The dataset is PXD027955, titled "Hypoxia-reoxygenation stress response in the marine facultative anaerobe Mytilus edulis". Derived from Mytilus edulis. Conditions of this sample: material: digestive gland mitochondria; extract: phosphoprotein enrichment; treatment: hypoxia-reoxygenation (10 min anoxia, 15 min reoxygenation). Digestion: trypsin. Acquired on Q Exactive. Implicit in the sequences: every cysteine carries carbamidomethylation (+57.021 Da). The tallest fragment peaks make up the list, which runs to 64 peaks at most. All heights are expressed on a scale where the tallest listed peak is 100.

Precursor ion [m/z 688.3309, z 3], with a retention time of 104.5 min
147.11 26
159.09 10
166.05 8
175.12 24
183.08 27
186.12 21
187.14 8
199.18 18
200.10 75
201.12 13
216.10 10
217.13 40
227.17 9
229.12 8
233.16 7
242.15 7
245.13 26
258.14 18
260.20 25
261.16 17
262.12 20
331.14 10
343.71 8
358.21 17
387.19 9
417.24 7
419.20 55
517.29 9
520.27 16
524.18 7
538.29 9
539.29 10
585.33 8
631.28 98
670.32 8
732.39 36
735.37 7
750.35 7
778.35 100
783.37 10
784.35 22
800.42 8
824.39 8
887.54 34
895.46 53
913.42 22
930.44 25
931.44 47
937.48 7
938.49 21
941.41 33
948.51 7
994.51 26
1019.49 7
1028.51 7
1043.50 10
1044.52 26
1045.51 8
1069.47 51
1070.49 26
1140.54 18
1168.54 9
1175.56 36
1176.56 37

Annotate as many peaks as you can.
147.11 -> y1 +K, 732.39 -> y6, 895.46 -> y7 +Y, 994.51 -> y8 +V, 419.20 -> b3 +RFD, 631.28 -> b5 +PD, 778.35 -> b6 +F, 941.41 -> b7 +Y, 1069.47 -> b8 +Q, 1168.54 -> b9 +V, 258.14 -> y2-H2O, 387.19 -> y3-NH3, 913.42 -> a7, 1140.54 -> a9, 750.35 -> int. PDFYQV

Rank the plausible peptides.
RFDPDFYQVYSQIQEK
Certainty: 0.99

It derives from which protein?
IolG (MEDL_61643, A0A8S3V0P9), residues 107 to 122.

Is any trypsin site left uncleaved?
Yes; the enzyme missed 1, after R1.

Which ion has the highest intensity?
m/z 778.35: b6, the first 6 residues (RFDPDF), charge 1+.

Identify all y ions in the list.
y1, y6, y7 and y8.